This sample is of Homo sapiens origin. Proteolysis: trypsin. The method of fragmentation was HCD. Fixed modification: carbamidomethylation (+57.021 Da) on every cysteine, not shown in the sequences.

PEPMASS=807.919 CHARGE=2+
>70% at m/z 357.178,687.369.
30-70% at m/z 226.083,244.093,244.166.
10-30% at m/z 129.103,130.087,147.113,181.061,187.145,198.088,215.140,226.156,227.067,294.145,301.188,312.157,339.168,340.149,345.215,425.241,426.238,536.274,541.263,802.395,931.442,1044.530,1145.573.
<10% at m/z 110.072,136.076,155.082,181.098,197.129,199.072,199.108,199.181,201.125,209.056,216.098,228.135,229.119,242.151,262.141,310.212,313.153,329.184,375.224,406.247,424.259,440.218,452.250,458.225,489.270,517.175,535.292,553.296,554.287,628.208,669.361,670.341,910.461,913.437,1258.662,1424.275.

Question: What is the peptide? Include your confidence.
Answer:
- QDIITLQ(deam)DPTNLDK | 99%

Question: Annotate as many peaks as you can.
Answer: 129.10 (y1-H2O+) | 130.09 (y1-NH3+) | 147.11 (y1+) | 181.10 (PT-H2O internal) | 187.15 (IT-CO internal) | 197.13 (IT-H2O internal) | 199.11 (PT internal) | 201.13 (DI-CO internal) | 215.14 (IT internal) | 216.10 (a2+) | 226.08 (b2-H2O+) | 227.07 (b2-NH3+) | 228.14 (NL internal) | 229.12 (DI internal) | 244.09 (b2+) | 262.14 (y2+) | 313.15 (PTN internal) | 329.18 (a3+) | 339.17 (b3-H2O+) | 340.15 (b3-NH3+) | 357.18 (b3+) | 375.22 (y3+) | 426.24 (PTNL internal) | 452.25 (b4-H2O+) | 489.27 (y4+) | 541.26 (PTNLD internal) | 553.30 (b5-H2O+) | 554.29 (b5-NH3+) | 669.36 (y6-H2O+) | 670.34 (y6-NH3+) | 687.37 (y6+) | 802.40 (y7+) | 910.46 (b8-H2O+) | 913.44 (y8-H2O+) | 931.44 (y8+) | 1044.53 (y9+) | 1145.57 (y10+) | 1258.66 (y11+)

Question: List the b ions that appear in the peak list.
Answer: b2 and b3.